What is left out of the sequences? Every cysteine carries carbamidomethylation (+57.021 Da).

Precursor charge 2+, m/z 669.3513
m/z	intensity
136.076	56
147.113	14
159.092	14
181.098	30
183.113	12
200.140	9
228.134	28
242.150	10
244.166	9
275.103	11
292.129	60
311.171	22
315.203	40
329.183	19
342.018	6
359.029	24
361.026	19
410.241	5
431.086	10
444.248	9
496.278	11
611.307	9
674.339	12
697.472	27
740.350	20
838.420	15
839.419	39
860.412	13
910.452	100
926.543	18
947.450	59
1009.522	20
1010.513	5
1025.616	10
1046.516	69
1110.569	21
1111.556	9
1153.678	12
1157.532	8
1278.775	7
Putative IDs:
- LNTVAVEDSYVK [99%]
Matched intensity: 42%; Backbone bonds with an ion: 8 of 11; Source protein: Ubiquinol-cytochrome-c reductase complex assembly factor 1 (LOC113506413, A0A7E5WW56); Protein positions: 41-52; Species: Trichoplusia ni; Neutral mass: 1336.688 Da; Order taken from the database: L1-N2, S9-V11
Peaks accounted for: Y immonium 136.076; y1 147.113; a2 200.140; b2 228.134; b3-H2O 311.171; b3 329.183; b4-H2O 410.241; y4 496.278; y5 611.307; y6 740.350; y7 839.419; y8 910.452; y9 1009.522; y10 1110.569

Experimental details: Species listed for the study: Spodoptera frugiperda and Trichoplusia ni. Experimental condition: strain: High Five; material: cells; extract: tryptic peptides, high pH reversed-phase prefractionated; method: MaxQuant Andromeda peak list, HCD FTMS. The protein sample was treated with trypsin for digestion. The software merged each recognised isotope cluster into one peak at charge 1.